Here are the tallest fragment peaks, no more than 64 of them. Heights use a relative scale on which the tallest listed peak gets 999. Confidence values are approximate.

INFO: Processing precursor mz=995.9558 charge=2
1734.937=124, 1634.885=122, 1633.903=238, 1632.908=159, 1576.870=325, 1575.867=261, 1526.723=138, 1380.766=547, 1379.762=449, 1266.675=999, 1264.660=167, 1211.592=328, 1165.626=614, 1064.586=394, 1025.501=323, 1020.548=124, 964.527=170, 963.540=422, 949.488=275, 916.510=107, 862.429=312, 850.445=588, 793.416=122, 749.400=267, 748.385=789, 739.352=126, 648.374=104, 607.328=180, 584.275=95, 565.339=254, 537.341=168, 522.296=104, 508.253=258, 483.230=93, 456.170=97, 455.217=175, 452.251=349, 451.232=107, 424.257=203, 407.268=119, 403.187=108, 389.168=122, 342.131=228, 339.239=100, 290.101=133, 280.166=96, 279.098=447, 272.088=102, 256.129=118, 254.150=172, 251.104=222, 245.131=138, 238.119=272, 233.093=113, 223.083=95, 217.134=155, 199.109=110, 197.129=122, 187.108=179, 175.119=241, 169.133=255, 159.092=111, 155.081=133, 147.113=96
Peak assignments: y1 +K = 147.113, y3 +LF = 407.268, y4 +D = 522.296, y6 +PE = 748.385, y7 +N = 862.429, y8 +Y = 1025.501, y9 +W = 1211.592, y12 +SDL = 1526.723, b2 +YD = 279.098, a2 = 251.104, internal-SSD-18 = 272.088, internal-SSD = 290.101, internal-PED = 342.131, internal-DVSS = 389.168, internal-SSDL = 403.187, internal-PEDL = 455.217, imm. W = 159.092
Best candidate: YDVSSDLWYNPEDLFK
Probability: 0.99
Not ruled out: none found
Formula: C93H127N19O30 | Calculated monoisotopic mass: 1989.8996 Da | Cleavages seen: 9 of 15 | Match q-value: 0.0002 | Source protein: Alpha-N-acetylglucosaminidase (RRG08_044345, A0AAE1A8L5) | Location: 531-546 | Precursor neutral mass: 1989.897 Da | Order taken from the database: Y1-D2, V3-S4, S5-L7, P11-E12, L14-F15

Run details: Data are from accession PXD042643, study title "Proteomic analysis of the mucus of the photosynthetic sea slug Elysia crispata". The biological source of the sample is Elysia crispata. Recorded for this sample: material: mucus; time: adult. Enzyme used for proteolysis: trypsin. Setup: Q Exactive, HCD.